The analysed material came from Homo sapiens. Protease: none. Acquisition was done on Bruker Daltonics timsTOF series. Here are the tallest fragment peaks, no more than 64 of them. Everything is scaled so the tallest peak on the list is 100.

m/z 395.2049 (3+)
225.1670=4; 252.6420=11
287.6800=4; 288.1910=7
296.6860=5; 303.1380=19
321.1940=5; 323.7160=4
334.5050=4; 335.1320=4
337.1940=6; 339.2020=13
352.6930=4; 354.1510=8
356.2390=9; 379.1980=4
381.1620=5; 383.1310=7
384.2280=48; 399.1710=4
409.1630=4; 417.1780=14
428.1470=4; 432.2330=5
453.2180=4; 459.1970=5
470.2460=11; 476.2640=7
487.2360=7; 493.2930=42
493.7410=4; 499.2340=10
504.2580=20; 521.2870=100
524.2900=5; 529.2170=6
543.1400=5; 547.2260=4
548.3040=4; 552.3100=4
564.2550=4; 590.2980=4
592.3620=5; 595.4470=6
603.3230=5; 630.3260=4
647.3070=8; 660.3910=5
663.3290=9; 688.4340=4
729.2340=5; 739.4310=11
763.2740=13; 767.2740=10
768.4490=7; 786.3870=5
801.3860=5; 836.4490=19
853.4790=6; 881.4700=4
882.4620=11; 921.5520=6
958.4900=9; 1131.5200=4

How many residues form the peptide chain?
Its length is 9 residues.

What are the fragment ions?
  303.1380 y2
  417.1780 y3
  564.2550 y4
  663.3290 y5
  384.2280 b3
  521.2870 b4
  881.4700 b7
  399.1710 y3-H2O
  547.2260 y4-NH3
  504.2580 b4-NH3
  252.6420 b4-NH3²⁺
  603.3230 b5-NH3
  432.2330 b7-H2O²⁺
  356.2390 a3
  493.2930 a4
  853.4790 a7

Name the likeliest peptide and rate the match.
RINHVFNHF
How sure: very strong
Other contenders: none in contention